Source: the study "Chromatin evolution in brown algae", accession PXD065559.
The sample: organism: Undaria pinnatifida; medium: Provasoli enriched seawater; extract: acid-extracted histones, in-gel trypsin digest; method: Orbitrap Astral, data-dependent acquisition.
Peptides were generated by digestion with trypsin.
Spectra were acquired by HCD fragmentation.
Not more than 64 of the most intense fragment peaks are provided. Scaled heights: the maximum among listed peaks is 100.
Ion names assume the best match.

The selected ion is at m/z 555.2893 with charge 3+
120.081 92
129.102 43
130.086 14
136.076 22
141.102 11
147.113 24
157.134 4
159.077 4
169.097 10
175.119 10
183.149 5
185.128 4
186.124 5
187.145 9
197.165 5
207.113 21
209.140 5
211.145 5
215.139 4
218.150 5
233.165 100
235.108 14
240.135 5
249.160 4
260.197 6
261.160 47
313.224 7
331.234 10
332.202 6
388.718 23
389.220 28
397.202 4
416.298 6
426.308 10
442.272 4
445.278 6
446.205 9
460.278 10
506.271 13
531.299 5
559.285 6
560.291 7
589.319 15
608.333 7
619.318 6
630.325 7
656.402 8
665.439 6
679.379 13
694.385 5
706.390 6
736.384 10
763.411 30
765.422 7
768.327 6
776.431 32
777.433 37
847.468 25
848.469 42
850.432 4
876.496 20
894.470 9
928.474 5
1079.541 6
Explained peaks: 147.11 (y1 +K), 260.20 (y2 +I), 331.23 (y3 +A), 460.28 (y4 +E), 589.32 (y5 +E), 736.38 (y6 +F), 850.43 (y7 +N), 313.22 (b3 +KAL), 426.31 (b4 +L), 928.47 (b9), 129.10 (y1-18), 130.09 (y1-17), 120.08 (imm. F)
Plausible peptides:
1. KALLESN[Deamidated]GNFEEAIK (prob. 0.90)
Modifications: deamidation on N7; Formula: C73H118N18O26; Theoretical neutral mass: 1662.8465 Da; Error: -0.2 ppm; Matched intensity: 27%; Bonds covered: 9 of 14; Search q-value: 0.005; Protein match: Elongation factor Ts, mitochondrial (tsf, A0A6B7IKG3); Residues: 25-39; Neutral mass: 1662.846 Da